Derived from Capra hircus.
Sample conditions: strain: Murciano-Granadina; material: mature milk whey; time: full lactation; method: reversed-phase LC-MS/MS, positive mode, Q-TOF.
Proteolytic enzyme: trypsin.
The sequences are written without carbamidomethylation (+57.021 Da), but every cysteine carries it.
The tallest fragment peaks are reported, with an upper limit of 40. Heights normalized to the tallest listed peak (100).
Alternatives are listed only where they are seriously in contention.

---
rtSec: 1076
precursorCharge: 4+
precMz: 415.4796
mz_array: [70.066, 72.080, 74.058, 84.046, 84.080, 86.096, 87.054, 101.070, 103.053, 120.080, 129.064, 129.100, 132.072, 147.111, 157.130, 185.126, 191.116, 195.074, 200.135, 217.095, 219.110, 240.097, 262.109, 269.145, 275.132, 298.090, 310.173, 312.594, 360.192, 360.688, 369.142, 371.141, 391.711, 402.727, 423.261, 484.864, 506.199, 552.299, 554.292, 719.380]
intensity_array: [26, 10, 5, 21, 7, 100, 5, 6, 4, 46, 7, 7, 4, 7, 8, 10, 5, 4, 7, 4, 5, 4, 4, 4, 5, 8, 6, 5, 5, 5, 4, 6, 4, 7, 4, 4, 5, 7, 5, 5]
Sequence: KHEPINIFQEIYK
Match probability: 0.60
Measured neutral mass: 1657.889 Da
Fragment ions:
imm. P: 70.066
y(1)++: 74.058
imm. K-NH3: 84.080
imm. L/I: 86.096
imm. N: 87.054
imm. Q: 101.070
imm. F: 120.080
y(1)-H2O: 129.100
y(1): 147.111
y(2): 310.173
b(6)++: 360.192
y(3): 423.261
y(4): 552.299
b(9)++: 554.292
b(6): 719.380